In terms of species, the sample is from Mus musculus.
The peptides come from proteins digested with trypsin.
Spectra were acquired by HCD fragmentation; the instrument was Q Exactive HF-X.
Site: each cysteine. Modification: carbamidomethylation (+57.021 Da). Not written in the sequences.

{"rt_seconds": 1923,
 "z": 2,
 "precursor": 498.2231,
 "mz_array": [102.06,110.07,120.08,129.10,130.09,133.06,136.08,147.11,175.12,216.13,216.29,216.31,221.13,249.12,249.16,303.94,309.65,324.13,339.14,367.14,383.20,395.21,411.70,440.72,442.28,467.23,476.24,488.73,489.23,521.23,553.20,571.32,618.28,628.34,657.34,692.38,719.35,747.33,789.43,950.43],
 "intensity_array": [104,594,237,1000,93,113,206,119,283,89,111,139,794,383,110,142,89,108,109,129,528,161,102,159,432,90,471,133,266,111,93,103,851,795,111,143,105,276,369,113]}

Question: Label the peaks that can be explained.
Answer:
618.28 → y6
221.13 → a2
249.12 → b2
175.12 → y1
747.33 → y7
120.08 → immonium F
521.23 → y5
102.06 → immonium E
309.65 → y6 2+

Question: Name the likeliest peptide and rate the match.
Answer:
- TFEPSSGDR (high)

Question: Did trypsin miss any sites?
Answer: Count: 0.

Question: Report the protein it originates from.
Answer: Gasdermin-D (Gsdmd, Q9D8T2), residues 240 to 248.

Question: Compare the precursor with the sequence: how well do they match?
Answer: Calculated m/z: 498.2251; error: -4.0 ppm.